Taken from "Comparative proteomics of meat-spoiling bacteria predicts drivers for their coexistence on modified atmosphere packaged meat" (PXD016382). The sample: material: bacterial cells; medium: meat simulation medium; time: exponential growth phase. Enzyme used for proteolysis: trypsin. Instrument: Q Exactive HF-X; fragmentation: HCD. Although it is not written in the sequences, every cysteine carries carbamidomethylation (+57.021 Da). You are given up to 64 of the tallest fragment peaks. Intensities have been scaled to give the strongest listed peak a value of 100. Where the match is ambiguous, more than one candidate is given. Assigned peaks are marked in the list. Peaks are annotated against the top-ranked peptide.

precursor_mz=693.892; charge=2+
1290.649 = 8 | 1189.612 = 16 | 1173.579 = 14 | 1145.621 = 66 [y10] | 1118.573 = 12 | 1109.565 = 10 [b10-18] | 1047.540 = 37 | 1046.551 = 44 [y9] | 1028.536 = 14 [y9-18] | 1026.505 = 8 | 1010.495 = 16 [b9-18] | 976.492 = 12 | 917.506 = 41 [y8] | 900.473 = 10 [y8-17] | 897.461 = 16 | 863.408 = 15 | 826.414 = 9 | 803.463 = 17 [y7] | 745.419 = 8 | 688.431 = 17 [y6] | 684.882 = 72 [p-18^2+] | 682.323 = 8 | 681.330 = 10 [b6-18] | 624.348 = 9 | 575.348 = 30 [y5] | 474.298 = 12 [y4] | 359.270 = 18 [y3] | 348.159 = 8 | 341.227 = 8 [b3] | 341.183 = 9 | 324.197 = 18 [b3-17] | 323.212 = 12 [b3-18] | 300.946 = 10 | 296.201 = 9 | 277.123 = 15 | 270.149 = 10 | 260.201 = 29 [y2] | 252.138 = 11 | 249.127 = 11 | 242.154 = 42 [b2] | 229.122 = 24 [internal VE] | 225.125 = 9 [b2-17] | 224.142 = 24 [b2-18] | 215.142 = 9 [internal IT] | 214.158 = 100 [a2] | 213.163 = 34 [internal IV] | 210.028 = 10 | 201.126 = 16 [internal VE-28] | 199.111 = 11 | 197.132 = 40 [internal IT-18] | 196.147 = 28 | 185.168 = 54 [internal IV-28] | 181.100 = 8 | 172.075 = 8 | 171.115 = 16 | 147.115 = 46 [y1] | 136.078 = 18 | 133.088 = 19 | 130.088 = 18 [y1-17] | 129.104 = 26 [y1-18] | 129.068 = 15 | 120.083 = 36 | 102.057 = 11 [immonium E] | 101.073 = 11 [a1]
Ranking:
1. QIVENDITDVLK	near certain, 99%
Formula: C60H103N15O22
Calculated mass: 1385.7402 Da
Share of listed intensity explained: 68%
Bonds covered: 10 of 11
Observed mass: 1385.769 Da
Cleavage: one end was not made by the enzyme
Order taken from the database: Q1-I2